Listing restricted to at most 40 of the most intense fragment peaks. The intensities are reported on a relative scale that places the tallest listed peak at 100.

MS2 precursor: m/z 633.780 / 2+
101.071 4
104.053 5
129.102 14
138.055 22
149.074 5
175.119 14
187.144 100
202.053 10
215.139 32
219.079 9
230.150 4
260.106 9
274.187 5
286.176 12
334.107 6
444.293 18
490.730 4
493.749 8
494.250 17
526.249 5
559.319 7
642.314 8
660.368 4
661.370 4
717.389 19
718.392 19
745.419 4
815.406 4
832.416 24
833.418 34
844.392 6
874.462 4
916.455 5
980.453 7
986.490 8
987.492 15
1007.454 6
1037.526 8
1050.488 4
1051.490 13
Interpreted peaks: 175.119 is y1, 642.314 is y6, 844.392 is y8, 1007.454 is y9, 260.106 is b2, 101.071 is immonium Q, 104.053 is immonium M
Shortlist:
  MQYCVGCAVHR (confidence 0.90)
Elemental formula: C52H83N17O14S3; Share of listed intensity explained: 10%; Backbone bonds with an ion: 4 of 10; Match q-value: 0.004; Observed mass: 1265.545 Da

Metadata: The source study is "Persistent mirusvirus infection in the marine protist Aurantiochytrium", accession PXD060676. The sample: organism: Aurantiochytrium limacinum; strain: ATCC MYA-1381. Digested with trypsin. Acquired on Orbitrap Fusion Lumos with HCD.